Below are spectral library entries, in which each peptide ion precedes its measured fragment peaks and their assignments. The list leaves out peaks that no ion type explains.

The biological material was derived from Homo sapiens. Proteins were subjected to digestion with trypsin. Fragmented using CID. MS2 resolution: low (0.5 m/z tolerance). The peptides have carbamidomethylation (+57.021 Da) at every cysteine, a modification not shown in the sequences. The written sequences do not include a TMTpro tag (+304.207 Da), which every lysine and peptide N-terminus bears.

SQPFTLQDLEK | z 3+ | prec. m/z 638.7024
[451.39,1.00] [y_1]
[452.43,0.10] [y_1 13C]
[468.86,0.04] [y_5++]
[480.86,0.22] [b_6-H2O++]
[490.03,0.14] [b_6++]
[520.35,0.17] [b_2]
[521.28,0.03] [b_2 13C]
[554.05,0.10] [b_7++]
[580.47,0.43] [y_2]
[581.36,0.05] [y_2 13C]
[611.55,0.47] [b_8++]
[668.09,0.54] [b_9++]
[693.50,0.07] [y_3]
[723.67,0.08] [b_10-H2O++]
[732.67,0.64] [b_10++]
[764.50,0.07] [b_4]
[765.68,0.03] [b_4 13C]
[790.56,0.03] [y_4-H2O]
[808.59,0.09] [y_4]
[865.55,0.09] [b_5]
[936.61,0.03] [y_5]
[978.72,0.11] [b_6]
[979.68,0.03] [b_6 13C]
Conf.: 99%